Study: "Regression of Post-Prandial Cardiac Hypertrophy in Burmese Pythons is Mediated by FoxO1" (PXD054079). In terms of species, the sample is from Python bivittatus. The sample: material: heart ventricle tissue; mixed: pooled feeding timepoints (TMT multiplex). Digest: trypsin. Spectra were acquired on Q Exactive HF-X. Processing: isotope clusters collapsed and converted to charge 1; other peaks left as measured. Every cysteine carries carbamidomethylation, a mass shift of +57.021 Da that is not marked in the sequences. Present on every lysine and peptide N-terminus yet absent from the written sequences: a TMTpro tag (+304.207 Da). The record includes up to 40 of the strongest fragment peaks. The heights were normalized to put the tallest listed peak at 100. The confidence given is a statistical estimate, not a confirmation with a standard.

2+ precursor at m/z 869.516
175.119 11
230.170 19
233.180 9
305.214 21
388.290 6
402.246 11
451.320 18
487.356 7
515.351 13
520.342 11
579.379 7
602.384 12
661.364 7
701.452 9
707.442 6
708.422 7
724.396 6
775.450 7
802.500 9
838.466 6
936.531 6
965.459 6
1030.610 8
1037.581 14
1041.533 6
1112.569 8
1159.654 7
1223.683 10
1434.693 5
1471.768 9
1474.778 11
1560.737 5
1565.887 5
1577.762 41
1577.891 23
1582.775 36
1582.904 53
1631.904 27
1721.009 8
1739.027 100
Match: PISVTVEEQK
ID confidence: 0.99
Mods: only the fixed ones | Formula: C65[13C]14H134N14[15N]4O24 | Theoretical neutral mass: 1737.0169 Da | Intensity explained: 25% | Bond coverage: 7 of 9 | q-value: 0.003
What each peak is:
175.119 11 unassigned
230.170 19 unassigned
233.180 9 unassigned
305.214 21 whole tag
388.290 6 unassigned
402.246 11 unassigned
451.320 18 y1
487.356 7 a2
515.351 13 b2
520.342 11 unassigned
579.379 7 y2
602.384 12 b3
661.364 7 unassigned
701.452 9 b4
707.442 6 unassigned
708.422 7 y3
724.396 6 unassigned
775.450 7 unassigned
802.500 9 b5
838.466 6 unassigned
936.531 6 y5
965.459 6 unassigned
1030.610 8 b7
1037.581 14 y6
1041.533 6 unassigned
1112.569 8 unassigned
1159.654 7 b8
1223.683 10 y8
1434.693 5 unassigned
1471.768 9 unassigned
1474.778 11 unassigned
1560.737 5 unassigned
1565.887 5 unassigned
1577.762 41 unassigned
1577.891 23 unassigned
1582.775 36 unassigned
1582.904 53 unassigned
1631.904 27 unassigned
1721.009 8 unassigned
1739.027 100 unassigned